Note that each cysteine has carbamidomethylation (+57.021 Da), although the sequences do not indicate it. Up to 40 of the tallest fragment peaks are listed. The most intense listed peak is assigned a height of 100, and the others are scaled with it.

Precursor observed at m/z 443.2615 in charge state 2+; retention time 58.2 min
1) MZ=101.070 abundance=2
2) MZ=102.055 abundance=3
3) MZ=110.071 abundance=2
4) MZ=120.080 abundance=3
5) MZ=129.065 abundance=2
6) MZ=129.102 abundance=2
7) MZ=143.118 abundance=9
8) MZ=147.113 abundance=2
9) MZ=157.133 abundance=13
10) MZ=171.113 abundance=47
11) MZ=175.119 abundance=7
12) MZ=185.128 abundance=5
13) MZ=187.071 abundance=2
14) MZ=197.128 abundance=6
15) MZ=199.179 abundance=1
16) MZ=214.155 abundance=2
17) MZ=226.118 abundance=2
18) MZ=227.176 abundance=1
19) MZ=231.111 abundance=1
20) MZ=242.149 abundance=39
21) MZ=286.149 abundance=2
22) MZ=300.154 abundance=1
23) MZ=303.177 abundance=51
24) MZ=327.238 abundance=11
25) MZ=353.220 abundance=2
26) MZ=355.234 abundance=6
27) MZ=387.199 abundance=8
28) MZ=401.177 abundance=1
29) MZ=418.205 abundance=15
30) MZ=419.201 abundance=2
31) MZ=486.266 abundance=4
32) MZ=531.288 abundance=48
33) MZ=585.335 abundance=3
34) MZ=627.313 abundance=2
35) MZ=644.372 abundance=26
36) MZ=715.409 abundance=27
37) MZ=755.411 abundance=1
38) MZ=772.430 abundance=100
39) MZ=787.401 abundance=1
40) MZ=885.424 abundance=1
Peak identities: y1 +R 175.119, y2 +Q 303.177, y3 +D 418.205, y4 +L 531.288, y5 +I 644.372, y6 +A 715.409, y7 +G 772.430, b2 +IG 171.113, b3 +A 242.149, b4 +I 355.234, y2-NH3 286.149, y3-NH3 401.177, y7-NH3 755.411, a2 143.118, a3 214.155, a4 327.238, internal GA 129.065, internal AI-CO 157.133, internal AI 185.128, internal IL-CO 199.179, internal IL 227.176, imm(Q) 101.070
Matches:
#1 IGAILDQR | 99%
Elemental formula: C38H68N12O12; Share of listed intensity explained: 90%; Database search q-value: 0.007; Measured neutral mass: 884.508 Da; Residues the ladder does not order: none

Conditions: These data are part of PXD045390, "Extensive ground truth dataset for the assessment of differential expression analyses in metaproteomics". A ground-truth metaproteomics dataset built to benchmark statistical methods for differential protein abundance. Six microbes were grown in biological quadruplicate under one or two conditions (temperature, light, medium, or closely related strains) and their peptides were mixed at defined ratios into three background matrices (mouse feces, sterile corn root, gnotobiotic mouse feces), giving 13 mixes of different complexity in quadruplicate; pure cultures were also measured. The digesting enzyme was trypsin. Precursors were fragmented using HCD; instrument: Orbitrap Exploris 480.